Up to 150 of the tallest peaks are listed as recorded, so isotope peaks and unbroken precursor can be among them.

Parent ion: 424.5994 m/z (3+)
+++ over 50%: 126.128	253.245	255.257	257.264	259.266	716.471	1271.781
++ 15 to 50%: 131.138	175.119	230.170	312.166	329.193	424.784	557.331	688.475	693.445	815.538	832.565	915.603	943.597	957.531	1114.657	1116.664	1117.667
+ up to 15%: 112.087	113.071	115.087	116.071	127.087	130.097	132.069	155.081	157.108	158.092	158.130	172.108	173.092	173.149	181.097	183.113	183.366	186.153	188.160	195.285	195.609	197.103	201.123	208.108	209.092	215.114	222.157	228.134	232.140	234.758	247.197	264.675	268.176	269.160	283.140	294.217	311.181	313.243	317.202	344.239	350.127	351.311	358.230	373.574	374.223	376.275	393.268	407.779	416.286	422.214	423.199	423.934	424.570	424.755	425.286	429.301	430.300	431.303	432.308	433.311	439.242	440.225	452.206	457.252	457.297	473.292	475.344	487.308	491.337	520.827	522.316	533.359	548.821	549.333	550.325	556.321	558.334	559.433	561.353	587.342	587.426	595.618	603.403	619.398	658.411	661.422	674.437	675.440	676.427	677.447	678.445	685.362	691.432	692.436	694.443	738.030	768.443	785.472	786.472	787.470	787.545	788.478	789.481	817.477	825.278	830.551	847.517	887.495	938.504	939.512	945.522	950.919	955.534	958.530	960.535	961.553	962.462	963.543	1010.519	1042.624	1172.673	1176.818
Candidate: (tmt)-K(tmt)EVQPGR
Match confidence: 0.99
Calculated mass: 1270.7763 Da; Precursor mass error: +0.0 ppm; Bond coverage: 6 of 6; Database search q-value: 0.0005; Precursor neutral mass: 1270.776 Da; Termini: one end was not made by the enzyme; Order not shown by the fragments: none
Identified fragments:
m/z 112.09: imm. R-NH3
m/z 126.13: tag reporter
m/z 131.14: tag reporter
m/z 157.11: y1-H2O
m/z 158.09: y1-NH3
m/z 175.12: y1
m/z 215.11: y2-NH3
m/z 230.17: whole tag
m/z 232.14: y2
m/z 283.14: internal QPG
m/z 294.22: b1++
m/z 311.18: y3-H2O
m/z 312.17: y3-NH3
m/z 329.19: y3
m/z 439.24: y4-H2O
m/z 440.23: y4-NH3
m/z 457.25: y4
m/z 520.83: b5++
m/z 556.32: y5
m/z 559.43: a1
m/z 587.43: b1
m/z 685.36: y6
m/z 688.48: a2
m/z 716.47: b2
m/z 787.55: a3
m/z 815.54: b3
m/z 915.60: a4
m/z 943.60: b4
m/z 1271.78: parent

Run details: Organism(s): Lathyrus oleraceus subsp. oleraceus. Sample conditions: material: seed protein isolate. The digest was prepared with trypsin. Spectra from Q Exactive.